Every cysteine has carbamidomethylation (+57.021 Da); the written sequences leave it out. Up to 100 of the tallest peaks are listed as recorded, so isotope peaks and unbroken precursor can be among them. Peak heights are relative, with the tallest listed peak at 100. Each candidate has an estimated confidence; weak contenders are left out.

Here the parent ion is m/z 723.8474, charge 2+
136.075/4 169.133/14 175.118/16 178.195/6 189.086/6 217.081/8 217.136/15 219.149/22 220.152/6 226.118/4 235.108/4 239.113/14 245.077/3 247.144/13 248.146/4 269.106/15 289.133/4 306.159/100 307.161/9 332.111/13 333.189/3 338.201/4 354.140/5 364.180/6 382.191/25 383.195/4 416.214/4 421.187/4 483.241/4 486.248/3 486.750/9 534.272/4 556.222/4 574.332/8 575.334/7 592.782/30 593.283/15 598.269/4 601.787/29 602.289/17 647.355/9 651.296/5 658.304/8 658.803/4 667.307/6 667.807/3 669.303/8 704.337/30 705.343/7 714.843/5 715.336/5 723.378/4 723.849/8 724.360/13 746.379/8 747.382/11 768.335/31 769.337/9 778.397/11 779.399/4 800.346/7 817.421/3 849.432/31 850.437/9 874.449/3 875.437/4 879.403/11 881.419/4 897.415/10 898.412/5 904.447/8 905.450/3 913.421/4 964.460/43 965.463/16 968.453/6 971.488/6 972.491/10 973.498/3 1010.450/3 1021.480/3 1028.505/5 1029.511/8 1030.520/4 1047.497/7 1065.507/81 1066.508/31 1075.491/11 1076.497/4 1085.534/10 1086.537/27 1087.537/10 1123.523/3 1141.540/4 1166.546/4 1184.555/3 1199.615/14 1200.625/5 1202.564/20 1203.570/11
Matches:
  IMHTDAMIIDMR (99%)
Formula: C60H103N17O18S3 | Theoretical neutral mass: 1445.6829 Da | Precursor mass error: -1.8 ppm | Intensity explained: 61% | Cleavages seen: 11 of 11 | Taxon: Homo sapiens | Observed mass: 1445.680 Da | Residues whose order the peaks leave open: none
Fragment matches:
175.118 → y1
189.086 → int TD-28
217.081 → int TD
217.136 → a2
239.113 → int HT
269.106 → int MH
289.133 → y2-17
306.159 → y2
307.161 → y2 13C
354.140 → int HTD
364.180 → b3-18
382.191 → b3
383.195 → b3 13C
416.214 → y7-18(2+)
421.187 → y3
483.241 → b4
534.272 → y4
592.782 → y10-18(2+)
593.283 → y10-18(2+) 13C
598.269 → b5
601.787 → y10(2+)
602.289 → y10(2+) 13C
647.355 → y5
651.296 → b6-18
658.304 → y11-18(2+)
658.803 → y11-18(2+) 13C
667.307 → y11(2+)
667.807 → y11(2+) 13C
669.303 → b6
714.843 → precursor-18(2+)
723.849 → precursor(2+)
778.397 → y6
779.399 → y6 13C
800.346 → b7
849.432 → y7
850.437 → y7 13C
913.421 → b8
964.460 → y8
965.463 → y8 13C
1047.497 → y9-18
1065.507 → y9
1066.508 → y9 13C
1123.523 → b10-18
1141.540 → b10
1184.555 → y10-18
1202.564 → y10
1203.570 → y10 13C

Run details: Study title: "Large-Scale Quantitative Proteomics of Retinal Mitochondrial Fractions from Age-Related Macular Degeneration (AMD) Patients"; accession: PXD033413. The sample comes from Homo sapiens. Experimental condition: material: retinal pigment epithelium, organelle-enriched fraction; clinical group: early AMD (Minnesota Grading System stage 2). The protease used was trypsin. Data acquired on Orbitrap Fusion Lumos.